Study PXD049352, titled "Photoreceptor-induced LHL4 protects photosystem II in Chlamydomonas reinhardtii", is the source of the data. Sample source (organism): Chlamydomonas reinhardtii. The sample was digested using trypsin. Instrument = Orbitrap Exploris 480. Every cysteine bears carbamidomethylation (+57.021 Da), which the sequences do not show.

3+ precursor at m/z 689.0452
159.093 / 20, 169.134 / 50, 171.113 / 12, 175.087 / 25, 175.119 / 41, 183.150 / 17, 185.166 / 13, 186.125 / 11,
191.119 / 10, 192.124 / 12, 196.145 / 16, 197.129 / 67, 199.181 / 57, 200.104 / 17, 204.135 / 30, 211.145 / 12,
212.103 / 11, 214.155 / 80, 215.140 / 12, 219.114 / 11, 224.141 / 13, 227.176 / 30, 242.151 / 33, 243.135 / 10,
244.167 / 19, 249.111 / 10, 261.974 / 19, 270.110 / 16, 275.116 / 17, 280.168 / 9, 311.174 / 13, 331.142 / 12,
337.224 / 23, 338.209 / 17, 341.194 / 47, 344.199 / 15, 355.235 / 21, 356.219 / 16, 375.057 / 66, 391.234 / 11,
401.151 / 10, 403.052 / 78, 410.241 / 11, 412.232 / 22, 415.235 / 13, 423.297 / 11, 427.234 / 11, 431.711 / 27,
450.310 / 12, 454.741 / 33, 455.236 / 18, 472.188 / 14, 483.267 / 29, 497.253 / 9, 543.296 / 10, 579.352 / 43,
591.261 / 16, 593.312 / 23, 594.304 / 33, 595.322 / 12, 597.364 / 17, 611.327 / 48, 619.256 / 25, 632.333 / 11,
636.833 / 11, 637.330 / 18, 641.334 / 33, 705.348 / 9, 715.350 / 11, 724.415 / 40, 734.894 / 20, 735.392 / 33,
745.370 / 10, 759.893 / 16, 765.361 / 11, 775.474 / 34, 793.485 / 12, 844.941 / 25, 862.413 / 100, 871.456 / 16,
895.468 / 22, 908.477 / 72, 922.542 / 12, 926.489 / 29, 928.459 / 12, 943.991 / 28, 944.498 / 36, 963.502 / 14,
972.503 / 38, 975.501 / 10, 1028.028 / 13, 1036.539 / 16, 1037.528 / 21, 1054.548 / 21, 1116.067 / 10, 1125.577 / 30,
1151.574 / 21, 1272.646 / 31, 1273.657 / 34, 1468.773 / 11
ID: QILIEPVFAQW[+15.9949]IQAAHGK (strong)
Elemental formula: C97H149N25O25 | Error: -0.9 ppm | Backbone bonds with an ion: 13 of 17 | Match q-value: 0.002 | Protein match: Photosystem I P700 chlorophyll a apoprotein A2 (psaB, P09144) | Position in protein: 453-470 | Protein's organism: Chlamydomonas reinhardtii | Observed mass: 2064.114 Da
Ions assigned:
159.093 → imm. W
186.125 → y2-H2O
204.135 → y2
214.155 → a2
224.141 → b2-H2O
242.151 → b2
337.224 → b3-H2O
338.209 → b3-NH3
341.194 → y3
344.199 → int PVF
355.235 → b3
356.219 → int LIE
412.232 → y4
415.235 → int PVFA
450.310 → b4-H2O
455.236 → y8-NH3²⁺
483.267 → y5
543.296 → int PVFAQ
579.352 → b5-H2O
594.304 → y6-NH3
597.364 → b5
611.327 → y6
636.833 → y11²⁺
637.330 → y11²⁺+i
724.415 → y7
734.894 → y13²⁺
735.392 → y13²⁺+i
745.370 → int PVFAQW[+15.9949]
775.474 → b7-H2O
793.485 → b7
922.542 → b8-H2O
926.489 → y8
1037.528 → y9-NH3
1054.548 → y9
1125.577 → y10
1272.646 → y11
1273.657 → y11+i
1468.773 → y13